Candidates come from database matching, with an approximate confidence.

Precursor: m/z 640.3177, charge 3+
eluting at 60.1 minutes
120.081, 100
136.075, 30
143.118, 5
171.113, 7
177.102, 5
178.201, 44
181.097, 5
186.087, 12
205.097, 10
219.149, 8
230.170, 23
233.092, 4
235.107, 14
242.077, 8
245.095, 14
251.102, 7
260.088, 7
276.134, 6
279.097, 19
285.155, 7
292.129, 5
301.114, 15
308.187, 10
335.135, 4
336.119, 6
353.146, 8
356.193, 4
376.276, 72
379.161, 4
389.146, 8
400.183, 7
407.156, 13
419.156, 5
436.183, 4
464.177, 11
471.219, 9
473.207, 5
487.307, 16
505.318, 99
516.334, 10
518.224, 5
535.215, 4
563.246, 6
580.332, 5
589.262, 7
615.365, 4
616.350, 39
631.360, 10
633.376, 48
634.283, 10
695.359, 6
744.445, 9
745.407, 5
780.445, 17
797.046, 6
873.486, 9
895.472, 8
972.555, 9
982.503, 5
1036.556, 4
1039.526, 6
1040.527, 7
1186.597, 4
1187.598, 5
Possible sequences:
* YDGQVAVFGSDFQEK(tmt) (0.99)
Formula: C84[13C]4H128N19[15N]O28 | Calculated monoisotopic mass: 1917.9311 Da | Precursor error: +0.1 ppm | Cleavages seen: 13 of 14 | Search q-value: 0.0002 | Protein match: Ubiquitin-like modifier-activating enzyme 1 (Uba1, Q02053) | Residues: 451-465 | Species: Mus musculus
Ion assignments: 376.28 -> y(1) +K(tmt), 505.32 -> y(2) +E, 633.38 -> y(3) +Q, 780.45 -> y(4) +F, 895.47 -> y(5) +D, 982.50 -> y(6) +S, 1039.53 -> y(7) +G, 1186.60 -> y(8) +F, 279.10 -> b(2) +YD, 336.12 -> b(3) +G, 464.18 -> b(4) +Q, 563.25 -> b(5) +V, 634.28 -> b(6) +A, 487.31 -> y(2)-H2O, 615.37 -> y(3)-H2O, 616.35 -> y(3)-NH3, 308.19 -> y(3)-H2O++, 251.10 -> a(2), 436.18 -> a(4), 143.12 -> int. VA-CO, 171.11 -> int. VA, 177.10 -> int. FG-CO, 186.09 -> int. GQ, 205.10 -> int. FG, 242.08 -> int. GSD-H2O, 260.09 -> int. GSD, 276.13 -> int. FQ, 285.16 -> int. GQV, 292.13 -> int. FGS, 301.11 -> int. DGQ, 356.19 -> int. GQVA, 400.18 -> int. DGQV, 407.16 -> int. FGSD, 120.08 -> Imm-F, 136.08 -> Imm-Y, 230.17 -> cleaved tag, 1040.53 -> y(7) isotope, 1187.60 -> y(8) isotope

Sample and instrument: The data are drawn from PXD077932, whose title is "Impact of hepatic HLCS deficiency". The sample under study is from Mus musculus. Digestion: trypsin. Spectra were recorded on Orbitrap Fusion Lumos using HCD fragmentation.